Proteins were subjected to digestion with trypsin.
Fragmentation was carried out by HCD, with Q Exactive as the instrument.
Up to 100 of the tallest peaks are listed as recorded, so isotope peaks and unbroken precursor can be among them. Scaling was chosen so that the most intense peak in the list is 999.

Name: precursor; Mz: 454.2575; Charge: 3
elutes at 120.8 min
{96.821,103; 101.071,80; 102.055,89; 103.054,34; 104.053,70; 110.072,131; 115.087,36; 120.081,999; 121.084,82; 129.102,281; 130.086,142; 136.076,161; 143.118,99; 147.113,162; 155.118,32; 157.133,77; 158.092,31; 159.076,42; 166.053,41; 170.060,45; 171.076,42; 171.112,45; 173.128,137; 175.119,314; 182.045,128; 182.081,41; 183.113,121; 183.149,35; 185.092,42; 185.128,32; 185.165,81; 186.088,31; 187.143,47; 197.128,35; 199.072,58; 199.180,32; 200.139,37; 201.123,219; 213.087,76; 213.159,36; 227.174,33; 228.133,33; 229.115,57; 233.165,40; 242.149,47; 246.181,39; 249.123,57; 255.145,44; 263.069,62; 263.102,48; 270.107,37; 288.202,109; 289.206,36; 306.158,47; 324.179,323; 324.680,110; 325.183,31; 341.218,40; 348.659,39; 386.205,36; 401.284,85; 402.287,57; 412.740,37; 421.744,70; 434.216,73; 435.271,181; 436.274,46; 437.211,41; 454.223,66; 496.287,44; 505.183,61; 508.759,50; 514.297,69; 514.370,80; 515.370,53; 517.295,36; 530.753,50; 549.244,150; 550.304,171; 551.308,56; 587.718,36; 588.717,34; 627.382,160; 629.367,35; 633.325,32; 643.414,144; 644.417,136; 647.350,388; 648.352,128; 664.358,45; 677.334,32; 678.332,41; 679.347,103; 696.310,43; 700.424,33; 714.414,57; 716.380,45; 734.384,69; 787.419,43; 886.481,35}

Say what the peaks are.
immonium Q at 101.071, immonium F at 120.081, immonium F isotope at 121.084, y1-NH3 at 158.092, y1 at 175.119, y2 at 288.202, y2 isotope at 289.206, y5++ at 324.179, y5++ isotope at 324.680, y5++ 2nd isotope at 325.183, internal-LQGS at 386.205, y3 at 435.271, y3 isotope at 436.274, b5-H2O at 496.287, b5 at 514.297, b6 at 627.382, y5 at 647.350, y5 isotope at 648.352, b7 at 714.414, y6 at 734.384

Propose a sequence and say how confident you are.
KLQGSLSPDFIR
P(correct): 0.99
Also possible: none